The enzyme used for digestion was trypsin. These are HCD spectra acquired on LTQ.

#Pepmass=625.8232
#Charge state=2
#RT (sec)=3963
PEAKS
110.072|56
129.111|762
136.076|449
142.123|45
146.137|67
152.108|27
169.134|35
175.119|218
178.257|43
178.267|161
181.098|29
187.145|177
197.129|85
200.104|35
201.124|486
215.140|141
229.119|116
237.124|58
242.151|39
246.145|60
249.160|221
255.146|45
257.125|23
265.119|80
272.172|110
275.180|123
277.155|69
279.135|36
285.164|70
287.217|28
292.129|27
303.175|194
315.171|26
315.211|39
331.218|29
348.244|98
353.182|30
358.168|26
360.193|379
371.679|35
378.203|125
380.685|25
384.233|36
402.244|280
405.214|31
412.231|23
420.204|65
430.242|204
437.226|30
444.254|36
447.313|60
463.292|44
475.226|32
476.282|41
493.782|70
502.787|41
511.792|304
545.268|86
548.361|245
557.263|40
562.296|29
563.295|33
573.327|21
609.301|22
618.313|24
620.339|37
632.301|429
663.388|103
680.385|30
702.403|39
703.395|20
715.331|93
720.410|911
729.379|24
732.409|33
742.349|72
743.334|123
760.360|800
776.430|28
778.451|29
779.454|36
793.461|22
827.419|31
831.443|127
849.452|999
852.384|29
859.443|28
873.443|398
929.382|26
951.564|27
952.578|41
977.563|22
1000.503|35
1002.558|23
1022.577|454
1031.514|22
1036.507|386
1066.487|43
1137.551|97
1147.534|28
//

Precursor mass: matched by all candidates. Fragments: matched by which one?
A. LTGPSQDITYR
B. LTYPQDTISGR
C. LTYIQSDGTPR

C
Count of matched b and y ions: 4 for A, 7 for B and 13 for C.

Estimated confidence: 99%
Fragment ions: 136.08 immonium Y, 175.12 y1+, 187.15 a2+, 197.13 b2-H2O+, 215.14 b2+, 255.15 y2-NH3+, 272.17 y2+, 360.19 b3-H2O+, 371.68 y7-H2O++, 378.20 b3+, 380.69 y7++, 405.21 internal YIQ, 412.23 y4-H2O+, 430.24 y4+, 437.23 y8++, 545.27 y5+, 632.30 y6+, 742.35 y7-H2O+, 743.33 y7-NH3+, 760.36 y7+, 873.44 y8+, 1036.51 y9+, 1137.55 y10+